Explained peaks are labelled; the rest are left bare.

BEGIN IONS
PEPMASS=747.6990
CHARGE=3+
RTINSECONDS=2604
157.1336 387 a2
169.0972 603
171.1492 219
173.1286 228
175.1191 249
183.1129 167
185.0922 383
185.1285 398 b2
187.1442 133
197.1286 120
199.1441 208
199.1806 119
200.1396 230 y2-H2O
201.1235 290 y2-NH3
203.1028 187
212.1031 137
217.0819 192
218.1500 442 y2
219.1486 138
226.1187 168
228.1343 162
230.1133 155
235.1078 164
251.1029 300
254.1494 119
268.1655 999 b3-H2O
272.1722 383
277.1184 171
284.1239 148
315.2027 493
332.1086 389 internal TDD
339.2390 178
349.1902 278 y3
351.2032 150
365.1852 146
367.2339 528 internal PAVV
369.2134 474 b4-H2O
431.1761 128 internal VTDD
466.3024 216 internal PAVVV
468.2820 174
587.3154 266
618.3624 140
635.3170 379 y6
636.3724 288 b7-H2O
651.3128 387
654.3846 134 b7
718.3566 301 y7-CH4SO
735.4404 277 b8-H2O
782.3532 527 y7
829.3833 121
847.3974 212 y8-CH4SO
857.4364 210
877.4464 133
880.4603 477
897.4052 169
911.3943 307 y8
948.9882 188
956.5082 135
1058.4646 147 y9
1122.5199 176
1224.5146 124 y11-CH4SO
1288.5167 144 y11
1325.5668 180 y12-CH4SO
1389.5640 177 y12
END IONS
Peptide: LATTPAVVVTDDFEM[+15.9949]GTQMAK
Chance of being right: 55%
Could also be: LATTPAVVVTDDFEMGTQM[+15.9949]AK (45%)
The fragments leave the site open.
Taxon: Aliivibrio salmonicida

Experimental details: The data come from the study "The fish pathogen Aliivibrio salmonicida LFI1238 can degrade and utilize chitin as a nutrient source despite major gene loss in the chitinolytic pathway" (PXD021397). Origin (species): Aliivibrio salmonicida LFI1238. Experimental condition: strain: LFI1238; medium: minimal medium with 1% beta-chitin as sole carbon source; time: mid-exponential phase. The peptides result from digestion with trypsin. Acquired on Q Exactive with HCD.